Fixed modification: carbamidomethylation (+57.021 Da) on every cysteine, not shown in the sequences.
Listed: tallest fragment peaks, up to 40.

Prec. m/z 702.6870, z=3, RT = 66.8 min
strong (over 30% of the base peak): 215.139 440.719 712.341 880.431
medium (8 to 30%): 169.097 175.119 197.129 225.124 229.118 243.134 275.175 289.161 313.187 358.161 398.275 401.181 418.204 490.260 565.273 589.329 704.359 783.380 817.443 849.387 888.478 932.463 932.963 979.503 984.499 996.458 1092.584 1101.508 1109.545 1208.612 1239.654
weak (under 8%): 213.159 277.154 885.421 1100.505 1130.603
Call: ELGPFDAHFLVPAFFEGGR
Conf.: secure
Not ruled out: nothing close
Mods: none; Molecular formula: C101H140N24O26; Calculated mass: 2105.0371 Da; Precursor neutral mass: 2105.039 Da; Residues the ladder does not order: E1-L2, G3-H8
Peak identities: 880.431 -> y8, 215.139 -> a2, 712.341 -> y6, 440.719 -> y8++, 783.380 -> y7, 565.273 -> y5, 1109.545 -> b10-H2O, 996.458 -> b9-H2O, 175.119 -> y1, 932.963 -> y17++ 13C, 169.097 -> internal PA, 932.463 -> y17++, 225.124 -> b2-H2O, 1239.654 -> y11, 197.129 -> internal VP, 1208.612 -> b11-H2O, 1092.584 -> y10, 418.204 -> y4, 979.503 -> y9, 289.161 -> y3, 849.387 -> b8-H2O, 401.181 -> y4-NH3, 243.134 -> b2
Probable second peptide in the scan: VLLQEFDQLEALDVSLDR/3 at m/z 701.70, with 213.159 -> b2, 490.260 -> y4, 589.329 -> y5, 704.359 -> y6, 817.443 -> y7, 888.478 -> y8, 1130.603 -> y10

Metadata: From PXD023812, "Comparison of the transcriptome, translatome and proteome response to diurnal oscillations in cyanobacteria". Source species: Synechocystis sp. PCC 6803 substr. GT-I. Conditions of this sample: strain: PCC 6803 substrain GT-I; material: cells; medium: BG-11; setting: turbidostat photobioreactor, artificial day-night light regime, 7% CO2. Digestion: trypsin. MS instrument: Q Exactive HF | fragmentation: HCD.